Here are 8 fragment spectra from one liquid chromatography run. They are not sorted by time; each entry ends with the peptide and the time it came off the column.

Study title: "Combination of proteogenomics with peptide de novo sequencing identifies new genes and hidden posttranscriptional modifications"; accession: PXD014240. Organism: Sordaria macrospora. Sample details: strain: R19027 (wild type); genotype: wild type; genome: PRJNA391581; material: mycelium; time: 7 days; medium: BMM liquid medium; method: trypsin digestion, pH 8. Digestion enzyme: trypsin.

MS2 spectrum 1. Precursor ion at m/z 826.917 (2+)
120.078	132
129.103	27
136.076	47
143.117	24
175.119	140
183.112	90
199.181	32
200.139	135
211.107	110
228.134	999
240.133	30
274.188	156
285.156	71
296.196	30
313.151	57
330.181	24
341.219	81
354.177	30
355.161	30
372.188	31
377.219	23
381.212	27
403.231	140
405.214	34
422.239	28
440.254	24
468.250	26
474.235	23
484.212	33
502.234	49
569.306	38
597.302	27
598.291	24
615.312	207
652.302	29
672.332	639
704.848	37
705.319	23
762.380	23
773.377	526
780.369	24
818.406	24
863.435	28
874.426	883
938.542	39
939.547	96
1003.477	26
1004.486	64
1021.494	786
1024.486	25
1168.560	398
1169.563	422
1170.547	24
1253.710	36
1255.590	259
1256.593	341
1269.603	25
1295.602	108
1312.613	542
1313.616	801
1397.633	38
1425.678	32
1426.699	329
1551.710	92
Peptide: LNLGSFFTTGPDEVR
Estimated probability: 99%
Alternatives: none found
Fragment ions: 120.08 is immonium F, 175.12 is y1, 200.14 is a2, 211.11 is b2-17, 228.13 is b2, 274.19 is y2, 285.16 is int(NLG), 341.22 is b3, 372.19 is int(NLGS), 381.21 is b4-17, 403.23 is y3, 405.21 is int(LGSF), 468.25 is b5-17, 597.30 is y5-18, 598.29 is y5-17, 615.31 is y5, 672.33 is y6, 704.85 is y13-17^2, 762.38 is b7-17, 773.38 is y7, 818.41 is parent-17^2, 863.44 is b8-17, 874.43 is y8, 1003.48 is y9-18, 1021.49 is y9, 1168.56 is y10, 1169.56 is y10+i, 1255.59 is y11, 1256.59 is y11+i, 1295.60 is y12-17, 1312.61 is y12, 1313.62 is y12+i
RT: 76.5 min

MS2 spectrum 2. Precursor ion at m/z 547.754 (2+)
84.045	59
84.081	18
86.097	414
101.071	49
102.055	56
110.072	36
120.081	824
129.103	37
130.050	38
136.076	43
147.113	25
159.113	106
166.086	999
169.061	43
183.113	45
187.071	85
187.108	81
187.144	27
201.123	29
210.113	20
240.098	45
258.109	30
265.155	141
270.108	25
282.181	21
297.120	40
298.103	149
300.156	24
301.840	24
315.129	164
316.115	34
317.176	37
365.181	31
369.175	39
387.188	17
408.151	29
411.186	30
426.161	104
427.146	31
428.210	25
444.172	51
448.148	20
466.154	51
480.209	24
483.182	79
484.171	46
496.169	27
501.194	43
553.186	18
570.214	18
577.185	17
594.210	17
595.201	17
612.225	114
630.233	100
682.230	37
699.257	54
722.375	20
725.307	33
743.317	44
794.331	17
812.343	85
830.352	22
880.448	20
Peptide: EGEQGELSVF
Estimated probability: 99%
Alternatives: none found
Fragment ions: 84.05 is immonium E-18, 86.10 is immonium L/I, 101.07 is immonium Q, 102.06 is a1, 120.08 is immonium F, 159.11 is int(SV-28), 166.09 is y1, 169.06 is b2-18, 183.11 is int(LS-18), 187.07 is b2, 187.11 is int(SV), 201.12 is int(LS), 240.10 is int(EQ-18), 258.11 is int(EQ), 265.16 is y2, 297.12 is int(GEQ-18), 298.10 is b3-18, 300.16 is int(GEL), 315.13 is int(GEQ), 316.12 is b3, 387.19 is int(GELS), 426.16 is b4-18, 427.15 is b4-17, 444.17 is b4, 483.18 is b5-18, 484.17 is b5-17, 501.19 is b5, 612.23 is b6-18, 630.23 is b6, 725.31 is b7-18, 743.32 is b7, 812.34 is b8-18, 830.35 is b8
RT: 62.6 min

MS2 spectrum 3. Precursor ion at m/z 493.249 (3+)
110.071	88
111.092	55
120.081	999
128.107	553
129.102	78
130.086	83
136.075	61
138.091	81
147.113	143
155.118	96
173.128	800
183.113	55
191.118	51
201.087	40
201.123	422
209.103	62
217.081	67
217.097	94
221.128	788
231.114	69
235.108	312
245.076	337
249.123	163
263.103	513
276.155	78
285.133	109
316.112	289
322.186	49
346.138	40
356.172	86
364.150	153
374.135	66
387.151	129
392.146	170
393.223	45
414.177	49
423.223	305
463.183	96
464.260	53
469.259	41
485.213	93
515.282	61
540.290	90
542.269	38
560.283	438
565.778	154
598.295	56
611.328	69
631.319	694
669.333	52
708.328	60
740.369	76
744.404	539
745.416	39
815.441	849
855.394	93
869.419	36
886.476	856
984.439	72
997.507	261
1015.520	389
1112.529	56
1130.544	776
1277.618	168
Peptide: VTFDEAALAHFEK
Estimated probability: 99%
Alternatives: none found
Fragment ions: 110.07 is immonium H, 120.08 is immonium F, 129.10 is y1-18, 130.09 is y1-17, 147.11 is y1, 173.13 is a2, 183.11 is b2-18, 201.09 is int(EA), 201.12 is b2, 209.10 is int(AH), 217.08 is int(DE-28), 221.13 is int(TF-28), 231.11 is int(TF-18), 235.11 is int(FD-28), 245.08 is int(DE), 249.12 is int(TF), 263.10 is int(FD), 276.16 is y2, 285.13 is int(HF), 316.11 is int(DEA), 322.19 is int(LAH), 346.14 is int(TFD-18), 356.17 is int(AHF), 364.15 is int(TFD), 374.14 is int(FDE-18), 387.15 is int(DEAA), 392.15 is int(FDE), 393.22 is int(ALAH), 414.18 is int(HFE), 423.22 is y3, 463.18 is int(FDEA), 469.26 is int(LAHF), 485.21 is int(AHFE), 542.27 is y4-18, 560.28 is y4, 565.78 is y10^2, 631.32 is y5, 744.40 is y6, 815.44 is y7, 886.48 is y8, 997.51 is y9-18, 1015.52 is y9, 1112.53 is y10-18, 1130.54 is y10, 1277.62 is y11
RT: 52.8 min

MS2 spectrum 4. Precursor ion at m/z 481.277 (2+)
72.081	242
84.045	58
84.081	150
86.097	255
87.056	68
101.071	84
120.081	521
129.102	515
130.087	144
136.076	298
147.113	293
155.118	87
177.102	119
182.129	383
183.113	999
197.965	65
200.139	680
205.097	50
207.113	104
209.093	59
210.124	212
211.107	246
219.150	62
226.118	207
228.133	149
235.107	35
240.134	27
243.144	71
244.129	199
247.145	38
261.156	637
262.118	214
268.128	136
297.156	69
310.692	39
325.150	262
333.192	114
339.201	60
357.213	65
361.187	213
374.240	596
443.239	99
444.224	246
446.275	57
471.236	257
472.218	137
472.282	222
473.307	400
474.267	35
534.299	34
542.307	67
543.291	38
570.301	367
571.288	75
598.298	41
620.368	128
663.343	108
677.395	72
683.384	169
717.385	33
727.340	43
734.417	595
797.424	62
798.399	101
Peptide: QVGGFVLNK
Estimated probability: 99%
Alternatives: none found
Fragment ions: 72.08 is immonium V, 84.05 is immonium Q-17, 84.08 is immonium K-17, 86.10 is immonium L/I, 87.06 is immonium N, 101.07 is a1, 120.08 is immonium F, 129.10 is y1-18, 130.09 is y1-17, 147.11 is y1, 177.10 is int(GF-28), 200.14 is a2, 205.10 is int(GF), 210.12 is b2-18, 211.11 is b2-17, 219.15 is int(FV-28), 228.13 is b2, 243.14 is y2-18, 244.13 is y2-17, 247.15 is int(FV), 261.16 is y2, 262.12 is int(GGF), 268.13 is b3-17, 310.69 is y5^2, 325.15 is b4-17, 339.20 is y6^2, 357.21 is y3-17, 361.19 is int(VGGF), 374.24 is y3, 471.24 is b5-18, 472.22 is b5-17, 473.31 is y4, 474.27 is int(FVLN), 570.30 is b6-18, 571.29 is b6-17, 620.37 is y5, 677.40 is y6, 683.38 is b7-18, 717.39 is y7-17, 734.42 is y7, 797.42 is b8-18
RT: 33.0 min

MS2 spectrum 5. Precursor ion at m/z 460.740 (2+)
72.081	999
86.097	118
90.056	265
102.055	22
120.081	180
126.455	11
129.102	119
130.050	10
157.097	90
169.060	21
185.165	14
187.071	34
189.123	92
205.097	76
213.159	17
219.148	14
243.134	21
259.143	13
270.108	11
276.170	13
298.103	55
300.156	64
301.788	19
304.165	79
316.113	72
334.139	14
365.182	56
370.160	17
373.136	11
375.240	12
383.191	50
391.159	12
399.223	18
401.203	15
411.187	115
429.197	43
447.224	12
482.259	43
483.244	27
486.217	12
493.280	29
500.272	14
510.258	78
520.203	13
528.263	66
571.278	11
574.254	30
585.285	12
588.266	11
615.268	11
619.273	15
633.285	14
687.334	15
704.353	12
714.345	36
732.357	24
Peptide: EGELVFGVA
Estimated probability: 99%
Alternatives: none found
Fragment ions: 72.08 is immonium V, 86.10 is immonium L/I, 90.06 is y1, 102.06 is a1, 120.08 is immonium F, 129.10 is int(GV-28), 157.10 is int(GV), 169.06 is b2-18, 185.17 is int(LV-28), 187.07 is b2, 189.12 is y2, 205.10 is int(FG), 213.16 is int(LV), 243.13 is int(EL), 298.10 is b3-18, 300.16 is int(GEL), 304.17 is int(VFG), 316.11 is b3, 399.22 is int(GELV), 401.20 is a4, 411.19 is b4-18, 429.20 is b4, 500.27 is a5, 510.26 is b5-18, 528.26 is b5, 714.35 is b7-18, 732.36 is b7
RT: 71.4 min

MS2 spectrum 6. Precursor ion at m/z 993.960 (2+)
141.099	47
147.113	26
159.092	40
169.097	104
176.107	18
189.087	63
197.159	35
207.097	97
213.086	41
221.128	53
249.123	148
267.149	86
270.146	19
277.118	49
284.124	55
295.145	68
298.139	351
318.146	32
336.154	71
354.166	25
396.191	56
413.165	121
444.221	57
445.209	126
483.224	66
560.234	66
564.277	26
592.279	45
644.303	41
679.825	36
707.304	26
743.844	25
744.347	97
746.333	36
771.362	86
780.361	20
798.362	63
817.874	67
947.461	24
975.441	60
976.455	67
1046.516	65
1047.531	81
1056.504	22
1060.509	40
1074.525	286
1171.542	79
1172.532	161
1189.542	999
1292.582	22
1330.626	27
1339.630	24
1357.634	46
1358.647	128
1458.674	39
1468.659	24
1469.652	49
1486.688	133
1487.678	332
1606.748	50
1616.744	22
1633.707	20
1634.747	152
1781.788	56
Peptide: ESARPTEGFVDPAEFFTS
Estimated probability: 99%
Alternatives: none found
Fragment ions: 169.10 is int(PA), 189.09 is a2, 207.10 is y2, 213.09 is int(DP), 221.13 is int(FT-28), 249.12 is int(FT), 267.15 is int(FF-28), 277.12 is int(EF), 284.12 is int(DPA), 295.15 is int(FF), 298.14 is int(PAE), 336.15 is y3-18, 354.17 is y3, 396.19 is int(FFT), 413.17 is int(DPAE), 444.22 is b4, 445.21 is int(PAEF), 483.22 is y4-18, 592.28 is int(PAEFF), 743.84 is b14^2, 771.36 is b7, 780.36 is y7-18, 798.36 is y7, 947.46 is a9, 975.44 is b9, 1056.50 is b10-18, 1074.53 is b10, 1171.54 is b11-18, 1172.53 is b11-17, 1189.54 is b11, 1339.63 is b13-18, 1357.63 is b13, 1458.67 is a14, 1468.66 is b14-18, 1469.65 is b14-17, 1486.69 is b14, 1616.74 is b15-17
RT: 81.8 min

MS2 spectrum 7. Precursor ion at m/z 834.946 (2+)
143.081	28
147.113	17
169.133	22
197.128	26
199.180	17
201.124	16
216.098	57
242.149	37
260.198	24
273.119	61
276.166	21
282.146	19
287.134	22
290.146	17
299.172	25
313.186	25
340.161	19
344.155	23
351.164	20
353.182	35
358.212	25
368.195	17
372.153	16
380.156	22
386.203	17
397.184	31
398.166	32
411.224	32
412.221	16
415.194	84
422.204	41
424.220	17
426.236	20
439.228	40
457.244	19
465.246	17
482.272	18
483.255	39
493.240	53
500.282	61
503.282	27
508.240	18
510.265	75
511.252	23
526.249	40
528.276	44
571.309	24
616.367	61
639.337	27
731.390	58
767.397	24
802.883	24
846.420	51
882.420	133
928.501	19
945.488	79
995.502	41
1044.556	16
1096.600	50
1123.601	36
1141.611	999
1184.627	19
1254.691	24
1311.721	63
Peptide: AASQGIPVVDDLQDLK
Estimated probability: 99%
Alternatives: none found
Fragment ions: 143.08 is b2, 147.11 is y1, 169.13 is int(PV-28), 197.13 is int(PV), 216.10 is int(SQ), 242.15 is int(LQ), 260.20 is y2, 273.12 is int(SQG), 287.13 is int(ASQ), 299.17 is int(QGI), 340.16 is b4-18, 344.16 is int(ASQG), 386.20 is int(SQGI), 397.18 is b5-18, 398.17 is b5-17, 411.22 is int(PVVD), 415.19 is b5, 500.28 is a6, 503.28 is y4, 510.27 is b6-18, 511.25 is b6-17, 526.25 is int(PVVDD), 528.28 is b6, 571.31 is y10^2, 616.37 is y5, 639.34 is int(PVVDDL), 731.39 is y6, 846.42 is y7, 945.49 is y8, 1044.56 is y9, 1123.60 is y10-18, 1141.61 is y10, 1254.69 is y11, 1311.72 is y12
RT: 67.5 min

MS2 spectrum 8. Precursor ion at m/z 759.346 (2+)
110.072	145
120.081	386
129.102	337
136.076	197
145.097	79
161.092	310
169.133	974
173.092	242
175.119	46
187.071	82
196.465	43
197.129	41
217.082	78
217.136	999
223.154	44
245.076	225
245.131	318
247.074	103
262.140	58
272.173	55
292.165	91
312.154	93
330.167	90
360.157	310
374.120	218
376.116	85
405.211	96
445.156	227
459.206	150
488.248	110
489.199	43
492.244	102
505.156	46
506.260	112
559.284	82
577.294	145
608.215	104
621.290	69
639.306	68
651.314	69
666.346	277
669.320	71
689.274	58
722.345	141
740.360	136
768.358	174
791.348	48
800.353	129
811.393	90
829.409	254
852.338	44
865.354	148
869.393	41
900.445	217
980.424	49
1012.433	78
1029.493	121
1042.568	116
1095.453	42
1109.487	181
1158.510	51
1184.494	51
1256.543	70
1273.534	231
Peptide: LMDEEAYKEFTAA
Estimated probability: 99%
Alternatives: none found
Fragment ions: 120.08 is immonium F, 136.08 is immonium Y, 145.10 is int(TA-28), 161.09 is y2, 173.09 is int(TA), 217.08 is int(DE-28), 217.14 is a2, 245.08 is int(DE), 245.13 is b2, 247.07 is int(MD), 262.14 is y3, 292.17 is int(YK), 360.16 is b3, 374.12 is int(DEE), 376.12 is int(MDE), 405.21 is int(KEF), 445.16 is int(DEEA), 489.20 is b4, 492.24 is int(EAYK), 505.16 is int(MDEE), 506.26 is int(KEFT), 666.35 is y6, 689.27 is b6, 811.39 is y7-18, 829.41 is y7, 852.34 is b7, 900.45 is y8, 980.42 is b8, 1029.49 is y9, 1109.49 is b9, 1158.51 is y10, 1256.54 is b10, 1273.53 is y11
RT: 54.5 min